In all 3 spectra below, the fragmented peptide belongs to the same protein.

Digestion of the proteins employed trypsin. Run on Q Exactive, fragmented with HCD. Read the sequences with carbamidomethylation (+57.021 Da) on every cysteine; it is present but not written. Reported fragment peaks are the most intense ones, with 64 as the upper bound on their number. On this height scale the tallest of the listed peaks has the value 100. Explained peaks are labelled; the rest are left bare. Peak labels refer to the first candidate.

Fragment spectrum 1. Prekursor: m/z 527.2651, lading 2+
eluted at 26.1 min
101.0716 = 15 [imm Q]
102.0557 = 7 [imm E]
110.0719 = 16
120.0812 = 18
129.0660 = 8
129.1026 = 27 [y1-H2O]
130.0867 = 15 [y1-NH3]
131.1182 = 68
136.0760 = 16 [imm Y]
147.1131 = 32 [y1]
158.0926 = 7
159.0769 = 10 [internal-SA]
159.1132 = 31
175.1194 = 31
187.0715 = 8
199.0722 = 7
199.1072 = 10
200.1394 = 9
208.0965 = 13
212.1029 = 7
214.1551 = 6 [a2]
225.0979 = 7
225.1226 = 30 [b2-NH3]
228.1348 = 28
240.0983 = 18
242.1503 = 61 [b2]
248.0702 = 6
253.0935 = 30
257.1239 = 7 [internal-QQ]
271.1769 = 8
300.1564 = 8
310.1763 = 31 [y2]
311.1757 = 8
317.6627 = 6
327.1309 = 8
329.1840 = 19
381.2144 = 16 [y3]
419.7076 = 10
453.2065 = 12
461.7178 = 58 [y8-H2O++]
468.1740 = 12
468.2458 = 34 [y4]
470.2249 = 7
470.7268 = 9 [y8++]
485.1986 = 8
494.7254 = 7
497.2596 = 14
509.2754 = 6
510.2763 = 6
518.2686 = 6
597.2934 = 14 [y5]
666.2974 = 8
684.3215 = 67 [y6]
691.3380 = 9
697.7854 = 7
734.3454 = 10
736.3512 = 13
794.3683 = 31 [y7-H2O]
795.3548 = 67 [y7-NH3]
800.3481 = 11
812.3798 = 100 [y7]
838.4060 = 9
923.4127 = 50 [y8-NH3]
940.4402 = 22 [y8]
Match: IQQSESAYK [99%]

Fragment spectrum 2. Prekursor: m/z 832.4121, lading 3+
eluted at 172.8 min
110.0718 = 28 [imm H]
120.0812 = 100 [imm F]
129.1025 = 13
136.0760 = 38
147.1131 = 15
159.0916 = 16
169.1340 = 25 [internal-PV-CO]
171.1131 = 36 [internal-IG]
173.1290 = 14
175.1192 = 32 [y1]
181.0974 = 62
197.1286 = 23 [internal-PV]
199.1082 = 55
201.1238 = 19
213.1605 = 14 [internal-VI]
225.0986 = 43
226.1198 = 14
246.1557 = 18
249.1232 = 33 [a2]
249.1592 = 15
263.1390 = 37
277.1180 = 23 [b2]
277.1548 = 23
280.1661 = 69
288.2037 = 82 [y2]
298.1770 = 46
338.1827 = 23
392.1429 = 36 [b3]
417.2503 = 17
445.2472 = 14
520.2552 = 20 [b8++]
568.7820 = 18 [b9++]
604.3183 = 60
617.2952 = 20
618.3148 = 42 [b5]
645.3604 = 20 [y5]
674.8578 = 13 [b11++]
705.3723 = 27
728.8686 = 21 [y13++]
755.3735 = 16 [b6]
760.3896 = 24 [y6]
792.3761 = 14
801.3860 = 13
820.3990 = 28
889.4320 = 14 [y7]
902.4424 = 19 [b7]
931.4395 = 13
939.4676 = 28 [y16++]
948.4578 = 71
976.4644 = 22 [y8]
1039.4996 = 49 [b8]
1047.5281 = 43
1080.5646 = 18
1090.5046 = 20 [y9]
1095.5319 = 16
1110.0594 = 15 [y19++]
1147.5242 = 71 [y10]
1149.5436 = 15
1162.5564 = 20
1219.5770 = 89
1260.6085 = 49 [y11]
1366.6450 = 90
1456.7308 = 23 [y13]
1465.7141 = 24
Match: FEDLLHFHPVIGNSEDLEDLR [99%]

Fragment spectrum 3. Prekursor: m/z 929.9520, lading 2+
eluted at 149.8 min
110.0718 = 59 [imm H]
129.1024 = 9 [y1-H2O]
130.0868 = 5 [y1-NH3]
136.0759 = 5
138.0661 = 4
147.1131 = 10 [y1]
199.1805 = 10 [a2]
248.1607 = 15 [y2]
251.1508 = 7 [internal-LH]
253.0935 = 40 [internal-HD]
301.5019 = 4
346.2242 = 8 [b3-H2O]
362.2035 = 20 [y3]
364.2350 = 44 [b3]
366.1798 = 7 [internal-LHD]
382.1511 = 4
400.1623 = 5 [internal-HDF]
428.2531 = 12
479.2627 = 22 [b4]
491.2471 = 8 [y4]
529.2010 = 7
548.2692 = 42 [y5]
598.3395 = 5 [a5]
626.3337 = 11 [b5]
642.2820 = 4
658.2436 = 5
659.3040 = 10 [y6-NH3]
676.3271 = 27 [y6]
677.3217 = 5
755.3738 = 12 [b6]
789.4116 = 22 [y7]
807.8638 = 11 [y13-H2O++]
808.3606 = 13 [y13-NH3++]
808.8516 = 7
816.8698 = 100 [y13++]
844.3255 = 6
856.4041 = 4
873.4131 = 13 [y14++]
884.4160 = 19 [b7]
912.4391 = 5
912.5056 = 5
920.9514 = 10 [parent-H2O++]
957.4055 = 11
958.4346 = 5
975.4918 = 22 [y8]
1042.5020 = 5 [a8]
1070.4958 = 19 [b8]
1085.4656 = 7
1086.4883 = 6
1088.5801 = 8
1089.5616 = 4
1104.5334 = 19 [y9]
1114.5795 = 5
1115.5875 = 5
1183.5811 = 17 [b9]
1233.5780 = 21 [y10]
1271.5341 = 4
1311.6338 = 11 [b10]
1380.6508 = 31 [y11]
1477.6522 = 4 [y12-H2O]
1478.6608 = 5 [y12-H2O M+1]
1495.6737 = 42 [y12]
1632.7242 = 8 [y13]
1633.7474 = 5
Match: LLHDFEEWLQGENTK [99%]

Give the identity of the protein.
Nesprin-3 (SYNE3, A0A8V0Z625, Gallus gallus).

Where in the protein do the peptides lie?
IQQSESAYK (345-353), LLHDFEEWLQGENTK (809-823), FEDLLHFHPVIGNSEDLEDLR (859-879).

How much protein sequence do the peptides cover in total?
5% of the protein: 45 of 974 residues.